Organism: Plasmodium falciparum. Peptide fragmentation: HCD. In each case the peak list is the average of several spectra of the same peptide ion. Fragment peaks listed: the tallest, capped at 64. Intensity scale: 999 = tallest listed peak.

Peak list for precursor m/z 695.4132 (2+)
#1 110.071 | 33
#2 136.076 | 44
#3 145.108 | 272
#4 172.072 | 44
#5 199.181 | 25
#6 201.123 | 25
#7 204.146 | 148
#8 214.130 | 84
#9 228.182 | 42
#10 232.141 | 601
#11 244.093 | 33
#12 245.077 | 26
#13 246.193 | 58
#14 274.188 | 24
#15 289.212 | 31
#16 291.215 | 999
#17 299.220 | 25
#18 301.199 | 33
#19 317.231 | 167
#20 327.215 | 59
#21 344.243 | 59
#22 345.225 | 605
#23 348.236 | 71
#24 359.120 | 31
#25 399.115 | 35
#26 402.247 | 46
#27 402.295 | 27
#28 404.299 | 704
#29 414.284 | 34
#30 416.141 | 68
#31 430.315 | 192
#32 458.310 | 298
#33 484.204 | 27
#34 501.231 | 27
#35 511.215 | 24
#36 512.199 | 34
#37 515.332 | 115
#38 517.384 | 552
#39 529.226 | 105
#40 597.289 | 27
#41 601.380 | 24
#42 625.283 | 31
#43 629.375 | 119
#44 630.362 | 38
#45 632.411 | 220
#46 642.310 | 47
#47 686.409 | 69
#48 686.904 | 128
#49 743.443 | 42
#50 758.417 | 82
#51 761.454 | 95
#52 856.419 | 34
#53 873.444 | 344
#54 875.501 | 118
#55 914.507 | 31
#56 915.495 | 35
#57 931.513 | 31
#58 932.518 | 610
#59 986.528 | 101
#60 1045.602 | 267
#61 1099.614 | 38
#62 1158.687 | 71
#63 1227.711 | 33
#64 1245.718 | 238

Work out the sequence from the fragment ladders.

With a charge of 2+, the precursor at m/z 695.4132 amounts to 1388.812 Da as a neutral molecule.

y series, read from the C-terminus, beginning at water plus a proton (19.018):
y1 291.215: +272.197 = K(+144.10)
y2 404.299: +113.084 = L/I
y3 517.384: +113.085 = L/I
y4 632.411: +115.027 = D
y5 761.454: +129.043 = E
y6 875.501: +114.047 = N
y7 932.518: +57.017 = G
y8 1045.602: +113.084 = L/I
y9 1158.687: +113.085 = L/I
Gap between the last y ion and the whole peptide (MH+): 231.13 = S with the terminal +144.10

b series, N-terminal residue first, counted from a proton (1.007):
b1 232.141: +231.134 = S with the terminal +144.10
b2 345.225: +113.084 = L/I
b3 458.310: +113.085 = L/I
b4 515.332: +57.022 = G
b5 629.375: +114.043 = N
b6 758.417: +129.042 = E
b7 873.444: +115.027 = D
b8 986.528: +113.084 = L/I
b9 1099.614: +113.086 = L/I
Interval from the last b ion to the full peptide (MH+ less H2O): 272.19 = K(+144.10)

The matched peptide is [+144.1021]-SIIGNEDIIK[+144.1021], calculated mass 1388.812 Da. Telling L from I takes more than these masses.

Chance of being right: 99%
Peak assignments:
* 291.215 = y1
* 404.299 = y2
* 932.518 = y7
* 345.225 = b2
* 232.141 = b1
* 517.384 = y3
* 873.444 = b7
* 458.310 = b3
* 145.108 = whole tag
* 1045.602 = y8
* 632.411 = y4
* 430.315 = a3
* 317.231 = a2
* 204.146 = a1
* 686.904 = p-NH3++
* 629.375 = b5
* 875.501 = y6
* 515.332 = b4
* 986.528 = b8
* 761.454 = y5
* 758.417 = b6
* 1158.687 = y9
* 686.409 = p-H2O++
* 416.141 = internal GNED
* 327.215 = b2-H2O
* 172.072 = internal GN
* 743.443 = y5-H2O
* 1099.614 = b9
* 915.495 = y7-NH3
* 856.419 = b7-NH3
* 244.093 = internal NE
* 359.120 = internal NED
* 914.507 = y7-H2O
* 245.077 = internal ED
* 274.188 = y1-NH3
* 601.380 = a5